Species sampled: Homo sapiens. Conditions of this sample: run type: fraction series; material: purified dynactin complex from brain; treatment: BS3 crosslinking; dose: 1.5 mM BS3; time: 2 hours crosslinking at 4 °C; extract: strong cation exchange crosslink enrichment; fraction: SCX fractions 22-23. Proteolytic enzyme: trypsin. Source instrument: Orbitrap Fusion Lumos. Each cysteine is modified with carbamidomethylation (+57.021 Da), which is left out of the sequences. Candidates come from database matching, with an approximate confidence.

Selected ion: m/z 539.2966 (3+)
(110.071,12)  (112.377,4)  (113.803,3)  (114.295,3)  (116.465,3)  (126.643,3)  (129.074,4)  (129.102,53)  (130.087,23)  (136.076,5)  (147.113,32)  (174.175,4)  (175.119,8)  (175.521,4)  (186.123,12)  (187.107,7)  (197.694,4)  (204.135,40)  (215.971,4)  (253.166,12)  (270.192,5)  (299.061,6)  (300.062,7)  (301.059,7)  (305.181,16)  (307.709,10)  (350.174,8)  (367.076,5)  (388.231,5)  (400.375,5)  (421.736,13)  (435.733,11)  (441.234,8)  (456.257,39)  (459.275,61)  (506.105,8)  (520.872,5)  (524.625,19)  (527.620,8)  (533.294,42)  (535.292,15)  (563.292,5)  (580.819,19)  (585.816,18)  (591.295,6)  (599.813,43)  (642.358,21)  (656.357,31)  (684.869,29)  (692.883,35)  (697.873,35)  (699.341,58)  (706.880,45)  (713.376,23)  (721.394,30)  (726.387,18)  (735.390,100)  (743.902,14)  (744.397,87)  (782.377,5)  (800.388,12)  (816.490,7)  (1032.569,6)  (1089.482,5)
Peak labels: 147.11: y1 +K, 204.14: y2 +G, 305.18: y3 +T, 816.49: y7, 459.28: y8(2+) +T, 1032.57: y9 +D, 580.82: y10(2+) +Q, 270.19: b2 +IR, 456.26: b4 +AD, 699.34: b6 +QD, 350.17: b6(2+), 800.39: b7 +T, 535.29: b9(2+) +IR, 599.81: b10(2+) +E, 656.36: b11(2+) +L, 706.88: b12(2+) +T, 735.39: b13(2+) +G, 129.10: y1-18, 130.09: y1-17, 186.12: y2-18, 187.11: y2-17, 253.17: b2-17, 782.38: b7-18, 591.30: b10-17(2+), 697.87: b12-18(2+), 726.39: b13-18(2+), 533.29: p-18(3+)
ID: IRADQDTIRELTGK - 99%
Molecular formula: C67H118N22O24; Theoretical neutral mass: 1614.8689 Da; Error: -0.6 ppm; Explained intensity: 63%; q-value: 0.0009; Taxon: Homo sapiens